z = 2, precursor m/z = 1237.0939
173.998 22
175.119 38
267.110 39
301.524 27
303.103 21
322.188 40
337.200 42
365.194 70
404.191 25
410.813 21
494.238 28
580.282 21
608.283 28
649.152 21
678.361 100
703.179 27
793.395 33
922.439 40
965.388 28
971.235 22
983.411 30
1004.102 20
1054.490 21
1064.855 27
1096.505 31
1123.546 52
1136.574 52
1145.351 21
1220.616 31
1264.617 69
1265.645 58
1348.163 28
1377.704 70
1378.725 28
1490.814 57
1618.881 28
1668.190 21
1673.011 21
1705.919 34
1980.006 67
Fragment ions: 175.119 -> y1+; 267.110 -> internal HE; 337.200 -> a3+; 365.194 -> b3+; 494.238 -> b4+; 608.283 -> b5+; 678.361 -> y6+; 793.395 -> y7+; 922.439 -> y8+; 965.388 -> b8-H2O+; 983.411 -> b8+; 1096.505 -> b9+; 1123.546 -> y19++; 1136.574 -> y10+; 1264.617 -> y11+; 1377.704 -> y12+; 1490.814 -> y13+; 1618.881 -> y14+; 1705.919 -> y15+; 1980.006 -> y17+
Peptide call: [+43.0058]-ALHENC[+57.0215]SQLIQTIEDTGTIMR
Certainty: firm
Mods: carbamylation on the N-terminus and carbamidomethylation on C6; Chemical formula: C101H169N31O37S2; Monoisotopic mass: 2472.1737 Da; Precursor error: -0.2 ppm; Intensity explained: 64%; Bonds covered: 14 of 20; Measured neutral mass: 2472.173 Da; Order not shown by the fragments: A1-L2, T12-I13, T16-M20

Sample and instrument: Source species: Homo sapiens. Experimental condition: clinical group: histologically normal; time: adult; material: monocytes; extract: basic reversed-phase peptide fractionation; method: basic reversed-phase fractionation, LTQ Orbitrap Elite; fraction: 14. The peptide ions were fragmented by HCD.